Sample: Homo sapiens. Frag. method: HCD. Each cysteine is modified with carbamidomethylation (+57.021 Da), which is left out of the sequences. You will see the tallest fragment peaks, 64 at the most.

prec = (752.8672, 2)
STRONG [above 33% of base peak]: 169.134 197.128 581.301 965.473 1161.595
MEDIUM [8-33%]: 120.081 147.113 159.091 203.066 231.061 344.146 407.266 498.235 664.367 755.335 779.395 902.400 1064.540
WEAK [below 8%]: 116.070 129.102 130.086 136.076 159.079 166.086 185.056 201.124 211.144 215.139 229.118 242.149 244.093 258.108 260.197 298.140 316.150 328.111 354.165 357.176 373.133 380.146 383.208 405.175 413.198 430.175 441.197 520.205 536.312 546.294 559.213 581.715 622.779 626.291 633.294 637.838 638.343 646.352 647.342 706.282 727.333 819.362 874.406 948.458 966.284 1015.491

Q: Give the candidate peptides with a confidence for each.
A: DDIPVWDQEFLK
ID confidence: confident

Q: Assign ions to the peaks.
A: imm F = 120.081; y1-H2O = 129.102; y1-NH3 = 130.086; y1 = 147.113; imm W = 159.091; internal PV-CO = 169.134; internal PV = 197.128; internal DI-CO = 201.124; a2 = 203.066; internal IP = 211.144; internal DI = 229.118; b2 = 231.061; internal DQ = 244.093; internal QE = 258.108; y2 = 260.197; a3 = 316.150; b3 = 344.146; internal DQE = 373.133; internal PVW = 383.208; internal QEF = 405.175; y3 = 407.266; internal WDQ = 430.175; b4 = 441.197; internal PVWD = 498.235; internal DQEF = 520.205; y4 = 536.312; internal WDQE = 559.213; y9^2 = 581.301; internal PVWDQ = 626.291; y10^2 = 637.838; y10^2 M+1 = 638.343; y5-H2O = 646.352; y5-NH3 = 647.342; y5 = 664.367; internal PVWDQE = 755.335; y6 = 779.395; y7 = 965.473; y8 = 1064.540; y9 = 1161.595